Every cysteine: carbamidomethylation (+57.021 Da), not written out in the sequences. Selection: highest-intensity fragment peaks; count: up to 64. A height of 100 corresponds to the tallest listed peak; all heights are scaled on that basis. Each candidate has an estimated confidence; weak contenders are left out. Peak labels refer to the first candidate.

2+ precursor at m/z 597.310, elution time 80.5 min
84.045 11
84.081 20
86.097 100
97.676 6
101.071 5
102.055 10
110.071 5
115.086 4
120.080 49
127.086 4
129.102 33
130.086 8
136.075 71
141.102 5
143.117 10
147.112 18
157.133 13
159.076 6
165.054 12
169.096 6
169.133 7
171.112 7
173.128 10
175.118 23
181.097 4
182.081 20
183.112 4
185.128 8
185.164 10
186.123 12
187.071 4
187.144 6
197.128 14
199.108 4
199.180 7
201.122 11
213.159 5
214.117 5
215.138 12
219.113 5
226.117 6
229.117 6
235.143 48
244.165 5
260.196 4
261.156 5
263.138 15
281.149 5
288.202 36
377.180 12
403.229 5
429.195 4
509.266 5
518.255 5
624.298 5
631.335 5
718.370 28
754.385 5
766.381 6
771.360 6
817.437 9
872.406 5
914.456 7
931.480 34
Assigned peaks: 175.118: y1 +R, 288.202: y2 +I, 403.229: y3 +N[Deamidated], 518.255: y4 +D, 631.335: y5 +L, 718.370: y6 +S, 817.437: y7 +V, 931.480: y8 +N, 263.138: b2 +YV, 377.180: b3 +N, 914.456: y8-NH3, 235.143: a2, 173.128: int. SL-CO, 183.112: int. SL-H2O, 186.123: int. VN-CO, 201.122: int. SL, 214.117: int. VN, 229.117: int. LD, 86.097: immonium L/I, 136.075: immonium Y
Proposed peptides:
#1 YVNVSLDN[Deamidated]IR (prob. 99%)
Mods: deamidation on N8
Molecular formula: C52H84N14O18
Explained intensity: 53%
Backbone bonds with an ion: 8 of 9
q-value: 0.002
Order not fixed by the main ion series: Y1-V2

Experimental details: Proteolytic enzyme: trypsin. Spectra were acquired by HCD fragmentation; the instrument was Q Exactive Plus.